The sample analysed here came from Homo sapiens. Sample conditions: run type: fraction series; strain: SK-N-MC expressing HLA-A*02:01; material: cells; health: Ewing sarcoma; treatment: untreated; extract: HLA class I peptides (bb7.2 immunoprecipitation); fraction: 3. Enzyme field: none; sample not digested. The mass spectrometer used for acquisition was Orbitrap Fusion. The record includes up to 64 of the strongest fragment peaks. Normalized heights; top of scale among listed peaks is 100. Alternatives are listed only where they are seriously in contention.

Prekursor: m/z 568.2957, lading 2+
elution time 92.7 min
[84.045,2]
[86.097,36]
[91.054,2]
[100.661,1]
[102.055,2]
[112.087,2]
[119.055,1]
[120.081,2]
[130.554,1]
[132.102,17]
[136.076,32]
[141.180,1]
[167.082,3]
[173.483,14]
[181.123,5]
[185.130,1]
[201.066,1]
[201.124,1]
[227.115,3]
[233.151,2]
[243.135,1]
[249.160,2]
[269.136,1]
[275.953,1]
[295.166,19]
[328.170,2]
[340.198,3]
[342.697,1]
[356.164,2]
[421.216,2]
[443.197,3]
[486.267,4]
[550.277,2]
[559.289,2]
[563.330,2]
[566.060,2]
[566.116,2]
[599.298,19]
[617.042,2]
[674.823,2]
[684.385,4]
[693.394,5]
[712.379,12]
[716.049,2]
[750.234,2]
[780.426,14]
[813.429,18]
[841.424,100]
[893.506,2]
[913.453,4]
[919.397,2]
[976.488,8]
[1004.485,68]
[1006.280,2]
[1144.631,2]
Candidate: [Gln->pyro-Glu]-QMISRIEYI
Est. probability: 99%
Molecular formula: C51H82N12O15S
Theoretical neutral mass: 1134.5743 Da
Matched intensity: 84%
Order not fixed by the main ion series: Q1-M2
Fragment ions: 84.045 is a1+; 86.097 is L/I immonium; 102.055 is E immonium; 112.087 is R-NH3 immonium; 132.102 is y1+; 136.076 is Y immonium; 201.124 is internal IS; 243.135 is internal IE; 295.166 is y2+; 328.170 is a3+; 356.164 is b3+; 421.216 is b7++; 443.197 is b4+; 486.267 is internal SRIE; 559.289 is parent-H2O++; 599.298 is b5+; 684.385 is a6+; 693.394 is y5+; 712.379 is b6+; 780.426 is y6+; 813.429 is a7+; 841.424 is b7+; 893.506 is y7+; 976.488 is a8+; 1004.485 is b8+